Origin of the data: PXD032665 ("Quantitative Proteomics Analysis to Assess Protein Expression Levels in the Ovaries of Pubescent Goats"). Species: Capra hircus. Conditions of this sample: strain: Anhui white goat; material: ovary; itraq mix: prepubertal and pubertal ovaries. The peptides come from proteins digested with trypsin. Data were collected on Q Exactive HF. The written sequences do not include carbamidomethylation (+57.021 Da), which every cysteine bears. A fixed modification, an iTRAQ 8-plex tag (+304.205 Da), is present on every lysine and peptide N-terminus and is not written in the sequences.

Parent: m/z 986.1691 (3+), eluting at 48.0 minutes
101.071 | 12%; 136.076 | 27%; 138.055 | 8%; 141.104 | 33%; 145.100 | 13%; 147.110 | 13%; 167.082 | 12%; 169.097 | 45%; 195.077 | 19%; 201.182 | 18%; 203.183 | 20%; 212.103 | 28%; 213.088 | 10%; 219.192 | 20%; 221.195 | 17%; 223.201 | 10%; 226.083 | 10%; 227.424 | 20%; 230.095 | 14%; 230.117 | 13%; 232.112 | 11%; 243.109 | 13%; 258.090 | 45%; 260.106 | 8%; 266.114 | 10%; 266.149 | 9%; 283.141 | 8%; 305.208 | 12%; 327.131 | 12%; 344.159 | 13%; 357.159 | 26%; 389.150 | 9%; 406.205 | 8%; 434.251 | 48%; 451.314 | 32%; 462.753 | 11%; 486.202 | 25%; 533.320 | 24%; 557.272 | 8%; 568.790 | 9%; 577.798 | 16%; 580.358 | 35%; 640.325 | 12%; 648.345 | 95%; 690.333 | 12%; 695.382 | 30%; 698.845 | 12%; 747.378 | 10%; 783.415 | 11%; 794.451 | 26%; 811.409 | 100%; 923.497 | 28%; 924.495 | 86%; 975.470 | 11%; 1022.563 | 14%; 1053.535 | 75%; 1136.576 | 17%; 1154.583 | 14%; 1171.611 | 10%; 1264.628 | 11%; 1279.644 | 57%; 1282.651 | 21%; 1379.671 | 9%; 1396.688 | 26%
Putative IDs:
1. EVDYLETQNPALPCVEVDEK 99%
Calculated mass: 2955.4997 Da | Mass error: -4.8 ppm | Share of listed intensity explained: 73% | Cleavages seen: 16 of 19 | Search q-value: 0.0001
Labelled peaks:
101.071 | 12% (immonium Q); 136.076 | 27% (immonium Y); 138.055 | 8% (n/a); 141.104 | 33% (n/a); 145.100 | 13% (n/a); 147.110 | 13% (n/a); 167.082 | 12% (n/a); 169.097 | 45% (int. PA); 195.077 | 19% (n/a); 201.182 | 18% (n/a); 203.183 | 20% (n/a); 212.103 | 28% (int. NP); 213.088 | 10% (n/a); 219.192 | 20% (n/a); 221.195 | 17% (n/a); 223.201 | 10% (n/a); 226.083 | 10% (n/a); 227.424 | 20% (n/a); 230.095 | 14% (int. PC-CO); 230.117 | 13% (n/a); 232.112 | 11% (int. CV-CO); 243.109 | 13% (int. QN); 258.090 | 45% (int. PC); 260.106 | 8% (int. CV); 266.114 | 10% (n/a); 266.149 | 9% (n/a); 283.141 | 8% (int. NPA); 305.208 | 12% (cleaved tag); 327.131 | 12% (n/a); 344.159 | 13% (n/a); 357.159 | 26% (int. PCV); 389.150 | 9% (int. CVE); 406.205 | 8% (n/a); 434.251 | 48% (b1); 451.314 | 32% (y1); 462.753 | 11% (n/a); 486.202 | 25% (int. PCVE); 533.320 | 24% (b2); 557.272 | 8% (n/a); 568.790 | 9% (n/a); 577.798 | 16% (n/a); 580.358 | 35% (y2); 640.325 | 12% (y8++); 648.345 | 95% (b3); 690.333 | 12% (n/a); 695.382 | 30% (y3); 698.845 | 12% (n/a); 747.378 | 10% (n/a); 783.415 | 11% (a4); 794.451 | 26% (y4); 811.409 | 100% (b4); 923.497 | 28% (y5); 924.495 | 86% (b5); 975.470 | 11% (n/a); 1022.563 | 14% (y6); 1053.535 | 75% (b6); 1136.576 | 17% (b7-H2O); 1154.583 | 14% (b7); 1171.611 | 10% (n/a); 1264.628 | 11% (b8-H2O); 1279.644 | 57% (y8); 1282.651 | 21% (b8); 1379.671 | 9% (n/a); 1396.688 | 26% (b9)